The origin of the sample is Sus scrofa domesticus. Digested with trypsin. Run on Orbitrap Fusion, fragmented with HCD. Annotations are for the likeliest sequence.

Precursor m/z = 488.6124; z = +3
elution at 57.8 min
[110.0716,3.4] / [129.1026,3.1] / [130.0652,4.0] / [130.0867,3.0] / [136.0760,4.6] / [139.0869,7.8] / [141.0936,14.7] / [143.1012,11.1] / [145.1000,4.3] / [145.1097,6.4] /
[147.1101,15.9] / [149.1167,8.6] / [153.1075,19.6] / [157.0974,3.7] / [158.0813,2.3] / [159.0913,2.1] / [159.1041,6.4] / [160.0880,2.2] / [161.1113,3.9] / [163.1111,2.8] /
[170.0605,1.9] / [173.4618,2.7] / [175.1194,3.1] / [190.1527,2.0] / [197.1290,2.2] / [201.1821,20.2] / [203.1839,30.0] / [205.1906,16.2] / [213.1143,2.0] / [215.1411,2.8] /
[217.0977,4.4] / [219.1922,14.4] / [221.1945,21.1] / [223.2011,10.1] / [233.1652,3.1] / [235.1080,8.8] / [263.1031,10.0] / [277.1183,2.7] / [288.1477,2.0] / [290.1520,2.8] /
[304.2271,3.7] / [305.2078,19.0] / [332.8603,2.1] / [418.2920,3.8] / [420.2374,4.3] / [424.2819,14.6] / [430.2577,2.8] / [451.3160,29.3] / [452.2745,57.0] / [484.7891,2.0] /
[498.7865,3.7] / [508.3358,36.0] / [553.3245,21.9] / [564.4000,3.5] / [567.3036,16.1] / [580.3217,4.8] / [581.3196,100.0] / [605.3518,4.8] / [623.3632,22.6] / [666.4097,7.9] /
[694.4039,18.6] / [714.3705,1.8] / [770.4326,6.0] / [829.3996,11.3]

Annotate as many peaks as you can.
int(FD-CO): 235.1080
int(FD): 263.1031
a1: 424.2819
y1: 451.3160
b1: 452.2745
y2: 508.3358
a2: 553.3245
b2: 581.3196
y3-H2O: 605.3518
y3: 623.3632
a3: 666.4097
b3: 694.4039
y4: 770.4326

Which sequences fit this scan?
#1 (+304.21)-FEIFDGK(+304.21)	0.99